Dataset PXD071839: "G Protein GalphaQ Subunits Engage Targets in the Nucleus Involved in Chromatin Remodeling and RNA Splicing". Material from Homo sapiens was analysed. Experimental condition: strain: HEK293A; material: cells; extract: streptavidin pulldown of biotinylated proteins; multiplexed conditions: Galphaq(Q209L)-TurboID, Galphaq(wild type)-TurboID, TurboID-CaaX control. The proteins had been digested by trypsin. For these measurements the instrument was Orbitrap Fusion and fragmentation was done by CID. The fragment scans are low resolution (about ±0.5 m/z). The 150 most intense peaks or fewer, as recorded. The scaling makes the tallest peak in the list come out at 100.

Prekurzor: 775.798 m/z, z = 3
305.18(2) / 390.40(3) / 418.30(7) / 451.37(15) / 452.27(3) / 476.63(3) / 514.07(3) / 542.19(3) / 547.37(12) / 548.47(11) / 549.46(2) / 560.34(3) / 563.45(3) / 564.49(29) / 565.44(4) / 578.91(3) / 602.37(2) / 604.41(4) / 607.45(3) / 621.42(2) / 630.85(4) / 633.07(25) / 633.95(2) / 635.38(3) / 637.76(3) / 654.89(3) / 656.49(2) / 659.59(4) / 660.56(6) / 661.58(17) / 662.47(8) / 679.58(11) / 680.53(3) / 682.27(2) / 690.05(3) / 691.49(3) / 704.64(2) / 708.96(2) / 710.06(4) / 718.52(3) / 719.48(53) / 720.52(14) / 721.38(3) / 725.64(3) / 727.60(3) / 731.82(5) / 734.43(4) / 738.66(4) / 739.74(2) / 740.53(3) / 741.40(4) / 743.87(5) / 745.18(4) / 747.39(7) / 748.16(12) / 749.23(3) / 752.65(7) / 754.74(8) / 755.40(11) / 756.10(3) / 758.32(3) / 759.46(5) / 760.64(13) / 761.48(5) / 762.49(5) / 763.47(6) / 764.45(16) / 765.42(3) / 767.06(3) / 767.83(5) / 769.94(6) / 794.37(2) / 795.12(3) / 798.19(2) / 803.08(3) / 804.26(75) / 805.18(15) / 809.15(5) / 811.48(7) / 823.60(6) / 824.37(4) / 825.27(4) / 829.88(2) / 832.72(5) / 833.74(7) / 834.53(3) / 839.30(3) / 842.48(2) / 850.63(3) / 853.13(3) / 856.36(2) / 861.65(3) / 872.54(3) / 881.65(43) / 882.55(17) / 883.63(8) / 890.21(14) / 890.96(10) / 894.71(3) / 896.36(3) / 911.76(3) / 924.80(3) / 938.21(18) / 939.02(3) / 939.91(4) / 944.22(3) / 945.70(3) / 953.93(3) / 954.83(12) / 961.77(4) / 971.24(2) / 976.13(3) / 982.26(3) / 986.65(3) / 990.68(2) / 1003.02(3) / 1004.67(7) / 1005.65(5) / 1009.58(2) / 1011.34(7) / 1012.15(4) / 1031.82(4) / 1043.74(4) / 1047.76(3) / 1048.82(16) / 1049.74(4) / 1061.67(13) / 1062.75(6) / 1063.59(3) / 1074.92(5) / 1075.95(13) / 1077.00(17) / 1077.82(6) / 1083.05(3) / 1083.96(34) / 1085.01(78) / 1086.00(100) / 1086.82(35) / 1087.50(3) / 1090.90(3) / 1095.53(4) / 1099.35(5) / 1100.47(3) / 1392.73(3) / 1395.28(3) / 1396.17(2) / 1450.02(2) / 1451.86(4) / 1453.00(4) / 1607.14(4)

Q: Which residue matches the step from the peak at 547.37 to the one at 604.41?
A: Peak-to-peak difference 57.04; matches glycine (G), residue mass 57.02.

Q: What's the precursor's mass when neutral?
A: 2324.372 Da, where the mass equals 3 times (m/z − 1.00728).

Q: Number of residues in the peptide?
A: It contains 13 residues.

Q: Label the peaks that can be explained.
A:
804.26  y9(2+)
719.48  b4
881.65  b11(2+)
564.49  y2
633.07  b6(2+)
938.21  b12(2+)
661.58  b7(2+)
451.37  y1
720.52  b4 M+1
890.21  y11(2+)
1061.67  y7
954.83  y12(2+)
547.37  b2
679.58  y3
418.30  b1
1004.67  y6
1062.75  y7 M+1
1005.65  y6 M+1
1607.14  y9
565.44  y2 M+1
604.41  b3
452.27  y1 M+1
680.53  y3 M+1

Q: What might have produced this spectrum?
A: [TMTpro]-LEGDLK[TMTpro]GPEVDIK[TMTpro]
Chance of being right: 99%